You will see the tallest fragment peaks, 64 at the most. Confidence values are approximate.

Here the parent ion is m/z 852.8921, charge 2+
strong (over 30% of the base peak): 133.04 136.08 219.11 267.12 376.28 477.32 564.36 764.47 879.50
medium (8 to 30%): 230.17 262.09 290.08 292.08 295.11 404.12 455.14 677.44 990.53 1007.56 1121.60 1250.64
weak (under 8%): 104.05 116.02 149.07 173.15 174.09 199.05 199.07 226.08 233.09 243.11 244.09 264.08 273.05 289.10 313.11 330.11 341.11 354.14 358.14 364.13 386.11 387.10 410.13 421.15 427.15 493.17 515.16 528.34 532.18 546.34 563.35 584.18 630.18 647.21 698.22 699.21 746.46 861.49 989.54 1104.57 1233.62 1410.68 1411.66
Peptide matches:
* YMC[+57.0215]ENQDSISTK[+229.1629] [0.99]
Mods: carbamidomethylation on C3 and a TMT 6/10/11-plex tag on K12
Calculated mass: 1703.7698 Da
Share of listed intensity explained: 83%
Bonds covered: 10 of 11
Source protein: Albumin (ALB, P49822)
Residues: 287-298
Observed mass: 1703.770 Da
Order taken from the database: Y1-M2
Peak identities: 376.28 (y_1), 477.32 (y_2), 564.36 (y_3), 677.44 (y_4), 764.47 (y_5), 879.50 (y_6), 1007.56 (y_7), 1121.60 (y_8), 1250.64 (y_9), 1410.68 (y_10), 295.11 (b_2), 455.14 (b_3), 584.18 (b_4), 698.22 (b_5), 546.34 (y_3-H2O), 746.46 (y_5-H2O), 861.49 (y_6-H2O), 989.54 (y_7-H2O), 990.53 (y_7-NH3), 1104.57 (y_8-NH3), 1233.62 (y_9-NH3), 267.12 (a_2), 427.15 (a_3), 226.08 (internal EN-H2O), 243.11 (internal NQ), 244.09 (internal EN), 262.09 (internal C[+57.0215]E-CO), 264.08 (internal MC[+57.0215]-CO), 290.08 (internal C[+57.0215]E), 292.08 (internal MC[+57.0215]), 358.14 (internal NQD), 386.11 (internal C[+57.0215]EN-H2O), 404.12 (internal C[+57.0215]EN), 532.18 (internal C[+57.0215]ENQ), 104.05 (Imm-M), 133.04 (Imm-C(cam)), 136.08 (Imm-Y), 230.17 (whole tag)

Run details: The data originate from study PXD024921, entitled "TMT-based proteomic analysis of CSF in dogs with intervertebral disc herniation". The biological material was derived from Canis lupus familiaris. Sample details: material: cerebrospinal fluid; multiplexed groups: intervertebral disc herniation and healthy control, with pooled internal standard. The protease used was trypsin. Data were collected on Q Exactive Plus.